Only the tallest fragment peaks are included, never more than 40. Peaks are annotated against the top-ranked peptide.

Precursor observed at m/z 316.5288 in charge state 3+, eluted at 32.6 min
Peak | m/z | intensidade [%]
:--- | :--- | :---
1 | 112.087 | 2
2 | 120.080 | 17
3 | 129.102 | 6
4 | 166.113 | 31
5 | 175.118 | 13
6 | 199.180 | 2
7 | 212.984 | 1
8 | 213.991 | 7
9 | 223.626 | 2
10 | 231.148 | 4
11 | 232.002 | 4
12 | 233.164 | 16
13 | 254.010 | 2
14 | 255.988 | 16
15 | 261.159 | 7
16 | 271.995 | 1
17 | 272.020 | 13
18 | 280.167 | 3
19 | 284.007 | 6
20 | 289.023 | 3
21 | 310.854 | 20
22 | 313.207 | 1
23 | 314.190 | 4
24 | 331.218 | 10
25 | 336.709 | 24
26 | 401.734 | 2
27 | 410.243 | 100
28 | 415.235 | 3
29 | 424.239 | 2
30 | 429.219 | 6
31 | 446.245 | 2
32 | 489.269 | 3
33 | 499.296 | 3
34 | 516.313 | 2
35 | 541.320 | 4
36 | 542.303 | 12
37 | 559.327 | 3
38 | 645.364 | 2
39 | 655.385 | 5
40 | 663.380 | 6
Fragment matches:
175.12,y1
331.22,y2
166.11,y2^2+
446.25,y3
223.63,y3^2+
559.33,y4
280.17,y4^2+
336.71,y5^2+
410.24,y6^2+
313.21,y2-H2O
314.19,y2-NH3
429.22,y3-NH3
541.32,y4-H2O
542.30,y4-NH3
655.39,y5-NH3
401.73,y6-NH3^2+
310.85,precursor-NH3^3+
233.16,internal FL-CO
261.16,internal FL
489.27,internal FLLD
112.09,imm. R-NH3
120.08,imm. F
Proposed peptide: KFLLDRR (confidence 99%)
Elemental formula: C43H74N14O10
Precursor error: -7.0 ppm
Bonds covered: 6 of 6
From protein: Eukaryotic translation initiation factor 4E-binding protein 2 (EIF4EBP2, Q13542)
Protein positions: 57-63
Residues the ladder does not order: none

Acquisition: Sampled organism(s): Homo sapiens. Digest: trypsin. The fragmentation method was HCD.